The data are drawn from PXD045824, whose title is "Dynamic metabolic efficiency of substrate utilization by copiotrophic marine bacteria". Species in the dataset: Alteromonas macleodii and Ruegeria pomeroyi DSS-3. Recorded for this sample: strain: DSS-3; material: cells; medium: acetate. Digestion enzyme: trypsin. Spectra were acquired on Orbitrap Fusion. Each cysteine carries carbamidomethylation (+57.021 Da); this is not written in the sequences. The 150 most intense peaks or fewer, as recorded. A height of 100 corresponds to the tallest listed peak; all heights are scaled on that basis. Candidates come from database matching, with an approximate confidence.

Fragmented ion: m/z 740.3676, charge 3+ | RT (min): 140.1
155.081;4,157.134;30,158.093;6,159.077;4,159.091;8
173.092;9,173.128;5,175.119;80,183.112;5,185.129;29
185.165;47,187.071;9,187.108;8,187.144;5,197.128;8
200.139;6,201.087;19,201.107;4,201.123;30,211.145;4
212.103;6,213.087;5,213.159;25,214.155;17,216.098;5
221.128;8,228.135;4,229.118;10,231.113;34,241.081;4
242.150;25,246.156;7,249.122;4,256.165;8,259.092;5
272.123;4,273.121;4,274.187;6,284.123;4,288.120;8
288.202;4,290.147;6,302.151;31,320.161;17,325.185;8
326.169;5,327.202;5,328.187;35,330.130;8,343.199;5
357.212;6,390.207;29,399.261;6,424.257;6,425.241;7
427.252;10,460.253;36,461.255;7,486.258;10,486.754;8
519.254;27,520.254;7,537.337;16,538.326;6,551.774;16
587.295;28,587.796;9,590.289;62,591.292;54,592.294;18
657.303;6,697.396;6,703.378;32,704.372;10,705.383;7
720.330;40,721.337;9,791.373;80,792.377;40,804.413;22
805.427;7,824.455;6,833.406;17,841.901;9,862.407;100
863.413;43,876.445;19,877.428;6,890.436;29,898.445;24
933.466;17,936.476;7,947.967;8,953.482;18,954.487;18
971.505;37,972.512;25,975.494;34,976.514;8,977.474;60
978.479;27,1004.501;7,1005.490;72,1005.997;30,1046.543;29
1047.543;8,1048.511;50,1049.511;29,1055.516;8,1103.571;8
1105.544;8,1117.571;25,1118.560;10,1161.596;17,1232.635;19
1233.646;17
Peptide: QLTVLSAEEMAAIAAEMGLDR, strong, 90%
Chemical formula: C93H159N25O33S2
Error: -7.4 ppm
Share of listed intensity explained: 36%
Protein match: MOSC domain protein (SPO3104, Q5LNU9)
Location: 72-92
Species: Ruegeria pomeroyi
Peak annotations:
  175.119 y1+
  290.147 y2+
  460.253 y4+
  720.330 y6+
  791.373 y7+
  862.407 y8+
  975.494 y9+
  1117.571 y11+
  242.150 b2+
  343.199 b3+
  971.505 b9+
  158.093 y1-NH3+
  273.121 y2-NH3+
  325.185 b3-H2O+
  326.169 b3-NH3+
  424.257 b4-H2O+
  425.241 b4-NH3+
  537.337 b5-H2O+
  538.326 b5-NH3+
  824.455 b8-H2O+
  954.487 b9-NH3+
  214.155 a2+
  256.165 internal AAI
  272.123 internal AAE
  288.120 internal SAE
  302.151 internal MGL
  327.202 internal AAIA
  330.130 internal AEE
  461.255 y4+ M+1
  721.337 y6+ M+1
  792.377 y7+ M+1
  863.413 y8+ M+1
  972.512 b9+ M+1